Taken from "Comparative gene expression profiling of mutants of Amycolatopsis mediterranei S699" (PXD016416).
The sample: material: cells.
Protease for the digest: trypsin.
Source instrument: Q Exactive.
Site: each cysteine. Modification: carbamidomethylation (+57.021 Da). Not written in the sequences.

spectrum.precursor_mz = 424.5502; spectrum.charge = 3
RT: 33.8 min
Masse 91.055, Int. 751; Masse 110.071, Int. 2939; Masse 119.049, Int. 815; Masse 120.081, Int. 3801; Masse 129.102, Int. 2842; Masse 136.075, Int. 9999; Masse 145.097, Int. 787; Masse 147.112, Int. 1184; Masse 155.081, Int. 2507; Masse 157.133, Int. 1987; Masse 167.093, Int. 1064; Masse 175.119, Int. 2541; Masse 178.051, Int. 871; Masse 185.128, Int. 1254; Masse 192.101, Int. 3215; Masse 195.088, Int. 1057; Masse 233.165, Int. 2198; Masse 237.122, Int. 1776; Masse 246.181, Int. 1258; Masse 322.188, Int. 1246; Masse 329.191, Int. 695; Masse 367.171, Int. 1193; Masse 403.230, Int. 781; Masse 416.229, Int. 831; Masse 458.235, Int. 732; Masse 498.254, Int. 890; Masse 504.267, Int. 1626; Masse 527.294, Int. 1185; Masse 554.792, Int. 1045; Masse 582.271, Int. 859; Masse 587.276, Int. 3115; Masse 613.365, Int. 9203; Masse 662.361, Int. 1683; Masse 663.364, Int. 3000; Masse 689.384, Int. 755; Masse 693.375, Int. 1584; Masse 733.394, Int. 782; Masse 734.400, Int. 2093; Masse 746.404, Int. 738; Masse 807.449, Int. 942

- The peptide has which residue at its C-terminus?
  R, arginine.

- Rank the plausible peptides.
  YTAEGHPIVER
Conf.: near certain

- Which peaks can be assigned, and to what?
  y1 175.119, y3 403.230, y5 613.365, y7 807.449, y9++ 504.267, y10++ 554.792, y6-NH3 733.394, a2 237.122, int. GH-CO 167.093, int. GH 195.088, imm(H) 110.071, imm(Y) 136.075

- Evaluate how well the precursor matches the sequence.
  The mass error is -1.4 ppm, as the calculated m/z is 424.5508.

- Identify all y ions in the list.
  y1, y3, y5, y7, y9 and y10.

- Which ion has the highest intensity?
  m/z 136.075 = imm(Y); the immonium ion of tyrosine.